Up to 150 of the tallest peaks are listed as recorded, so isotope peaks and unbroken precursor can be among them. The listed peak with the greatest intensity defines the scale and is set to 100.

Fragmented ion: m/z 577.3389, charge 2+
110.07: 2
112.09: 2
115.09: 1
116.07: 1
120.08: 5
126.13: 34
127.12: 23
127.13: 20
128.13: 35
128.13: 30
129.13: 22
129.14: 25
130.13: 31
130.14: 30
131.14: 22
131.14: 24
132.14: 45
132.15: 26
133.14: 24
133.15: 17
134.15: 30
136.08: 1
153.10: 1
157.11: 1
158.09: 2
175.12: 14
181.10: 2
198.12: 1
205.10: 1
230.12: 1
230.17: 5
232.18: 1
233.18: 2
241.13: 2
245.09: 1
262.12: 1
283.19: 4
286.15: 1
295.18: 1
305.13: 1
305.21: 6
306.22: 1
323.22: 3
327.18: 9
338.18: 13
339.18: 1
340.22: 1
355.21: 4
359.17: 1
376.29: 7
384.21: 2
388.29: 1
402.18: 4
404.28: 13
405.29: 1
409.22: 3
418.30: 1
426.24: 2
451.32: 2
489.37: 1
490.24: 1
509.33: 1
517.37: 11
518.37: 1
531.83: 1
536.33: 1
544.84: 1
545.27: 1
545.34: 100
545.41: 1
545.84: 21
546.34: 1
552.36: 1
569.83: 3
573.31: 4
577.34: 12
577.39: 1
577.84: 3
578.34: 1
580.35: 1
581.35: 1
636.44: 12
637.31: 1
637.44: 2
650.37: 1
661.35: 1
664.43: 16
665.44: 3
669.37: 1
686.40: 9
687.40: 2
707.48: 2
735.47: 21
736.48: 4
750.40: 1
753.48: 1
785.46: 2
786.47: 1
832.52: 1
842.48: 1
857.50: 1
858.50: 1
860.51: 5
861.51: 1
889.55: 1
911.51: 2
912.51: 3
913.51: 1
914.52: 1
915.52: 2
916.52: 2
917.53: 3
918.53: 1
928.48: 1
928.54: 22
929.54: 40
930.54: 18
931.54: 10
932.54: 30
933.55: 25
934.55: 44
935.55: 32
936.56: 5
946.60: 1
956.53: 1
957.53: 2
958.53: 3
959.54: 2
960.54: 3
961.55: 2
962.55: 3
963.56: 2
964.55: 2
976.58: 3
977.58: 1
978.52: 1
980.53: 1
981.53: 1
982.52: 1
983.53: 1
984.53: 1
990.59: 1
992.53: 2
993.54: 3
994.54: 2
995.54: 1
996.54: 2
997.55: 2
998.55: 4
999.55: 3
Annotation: 175.12 y1; 490.24 y4; 637.31 y5; 750.40 y6; 404.28 b1; 517.37 b2; 664.43 b3; 735.47 b4; 832.52 b5; 157.11 y1-18; 158.09 y1-17; 305.13 y2-17; 355.21 y3-64; 402.18 y3-17; 426.24 y4-64; 573.31 y5-64; 686.40 y6-64; 376.29 a1; 489.37 a2; 636.44 a3; 707.48 a4; 545.34 parent-64(2+); 577.34 parent(2+); 112.09 Imm-R-17; 120.08 Imm-F; 305.21 intact tag; 126.13 tag reporter; 127.12 tag reporter; 127.13 tag reporter; 128.13 tag reporter; 128.13 tag reporter; 129.13 tag reporter; 129.14 tag reporter; 130.13 tag reporter; 130.14 tag reporter; 131.14 tag reporter; 131.14 tag reporter; 132.14 tag reporter; 132.15 tag reporter; 133.14 tag reporter; 133.15 tag reporter; 134.15 tag reporter; 306.22 intact tag 13C; 405.29 b1 13C; 518.37 b2 13C; 545.84 parent-64(2+) 13C; 546.34 parent-64(2+) 13C2; 577.84 parent(2+) 13C; 578.34 parent(2+) 13C2; 637.44 a3 13C; 665.44 b3 13C; 687.40 y6-64 13C; 736.48 b4 13C
Likeliest peptide: [+304.2071]-VLFAPM[+15.9949]R (good, 95%)
Modified residues: a TMTpro tag on the N-terminus and oxidation on M6
Monoisotopic mass: 1152.6650 Da
Mass error: -1.5 ppm
Explained intensity: 66%
Cleavages seen: 6 of 6
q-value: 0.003
Species: Homo sapiens

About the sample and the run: Sample species: Homo sapiens. The digestion used trypsin. Measured on Orbitrap Exploris 480 (HCD).